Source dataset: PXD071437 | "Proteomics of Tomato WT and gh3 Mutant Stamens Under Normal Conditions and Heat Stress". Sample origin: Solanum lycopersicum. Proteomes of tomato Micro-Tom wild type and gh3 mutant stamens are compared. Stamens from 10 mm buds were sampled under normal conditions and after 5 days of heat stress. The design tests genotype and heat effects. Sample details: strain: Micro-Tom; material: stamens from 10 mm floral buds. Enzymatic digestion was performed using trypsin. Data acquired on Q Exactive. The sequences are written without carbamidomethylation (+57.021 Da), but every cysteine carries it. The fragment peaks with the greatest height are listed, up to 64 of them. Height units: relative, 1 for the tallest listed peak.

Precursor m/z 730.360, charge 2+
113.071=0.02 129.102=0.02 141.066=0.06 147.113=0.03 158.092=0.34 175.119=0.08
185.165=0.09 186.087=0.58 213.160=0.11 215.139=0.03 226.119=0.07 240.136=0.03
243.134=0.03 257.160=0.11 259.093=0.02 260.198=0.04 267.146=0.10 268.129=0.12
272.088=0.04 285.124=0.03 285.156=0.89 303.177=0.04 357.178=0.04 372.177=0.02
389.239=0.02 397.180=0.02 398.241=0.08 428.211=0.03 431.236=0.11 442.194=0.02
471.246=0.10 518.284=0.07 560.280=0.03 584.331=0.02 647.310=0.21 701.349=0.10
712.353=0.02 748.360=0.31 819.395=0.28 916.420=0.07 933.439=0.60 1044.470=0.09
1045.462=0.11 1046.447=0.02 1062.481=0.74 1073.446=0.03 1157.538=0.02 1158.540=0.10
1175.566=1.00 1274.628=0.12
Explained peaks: a2 158.092, y1 175.119, int(VL-CO) 185.165, b2 186.087, int(VL) 213.160, int(LE-CO) 215.139, int(LE) 243.134, a3 257.160, b3-H2O 267.146, b3-NH3 268.129, b3 285.156, y3 303.177, int(LEN) 357.178, b4 398.241, int(LENA) 428.211, y4 431.236, y5 560.280, y6 647.310, y7 748.360, y8 819.395, y9-NH3 916.420, y9 933.439, y10-H2O 1044.470, y10-NH3 1045.462, y10 1062.481, b11 1157.538, y11-NH3 1158.540, y11 1175.566, y12 1274.628
Assignment: NAVLENATSEQGAR
Certainty: confident
Also possible: none
Mods: none
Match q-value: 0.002
Taxon: Solanum lycopersicum
Stretches of unproven order: N1-A2, G12-A13